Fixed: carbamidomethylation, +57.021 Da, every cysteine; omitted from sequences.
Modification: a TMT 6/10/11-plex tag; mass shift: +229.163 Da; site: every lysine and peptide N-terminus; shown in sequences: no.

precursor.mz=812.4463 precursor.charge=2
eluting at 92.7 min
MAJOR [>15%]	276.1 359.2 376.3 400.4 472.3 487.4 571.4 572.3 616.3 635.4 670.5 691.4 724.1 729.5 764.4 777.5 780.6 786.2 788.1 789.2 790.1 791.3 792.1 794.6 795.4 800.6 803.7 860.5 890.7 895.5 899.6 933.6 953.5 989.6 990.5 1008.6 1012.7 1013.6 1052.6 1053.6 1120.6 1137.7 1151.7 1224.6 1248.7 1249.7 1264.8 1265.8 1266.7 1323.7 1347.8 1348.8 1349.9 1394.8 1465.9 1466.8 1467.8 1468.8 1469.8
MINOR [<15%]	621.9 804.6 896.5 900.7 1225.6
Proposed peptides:
1. AVSEIMEMQK, probability 0.99
Mods: only the fixed ones
Chemical formula: C64[13C]8H124N14[15N]2O21S2
Matched intensity: 36%
Bonds covered: 9 of 9
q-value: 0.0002
Protein: Isoform 4 of Inhibitor of nuclear factor kappa-B kinase-interacting protein (IKBIP, Q70UQ0-4)
Residues: 314-323
Taxon: Homo sapiens
Peak identities:
y(1)-NH3+ 359.2
y(1)+ 376.3
b(2)+ 400.4
b(3)+ 487.4
b(4)+ 616.3
y(3)+ 635.4
b(5)+ 729.5
y(4)+ 764.4
p-H2O++ 803.7
b(6)+ 860.5
y(5)+ 895.5
y(5)+ M+1 896.5
b(7)+ 989.6
y(6)+ 1008.6
b(8)+ 1120.6
y(7)+ 1137.7
y(8)+ 1224.6
y(8)+ M+1 1225.6
b(9)+ 1248.7
b(9)+ M+1 1249.7
y(9)+ 1323.7

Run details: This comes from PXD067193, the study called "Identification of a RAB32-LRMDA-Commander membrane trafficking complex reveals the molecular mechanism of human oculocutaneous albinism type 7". The sample analysed here came from Homo sapiens. The study identifies LRMDA as a Commander (Retriever) binding protein that links Commander to RAB32, and tests its role in melanosome biogenesis and oculocutaneous albinism type 7. GFP-trap interactomes of GFP-LRMDA (wild type and point mutants) versus GFP in RPE1-hTERT cells, and of GFP-VPS26C in MNT1 melanocytes, were quantified with TMT multiplexed proteomics. Sample details: material: GFP-trap pulldown from cultured cells; treatment: GFP-trap pull-down; method: TMT 10plex, high-pH fractionated, SPS-MS3, Proteome Discoverer result file. The digest was prepared with trypsin. Fragmentation method: CID. MS2 resolution: low (0.5 m/z tolerance).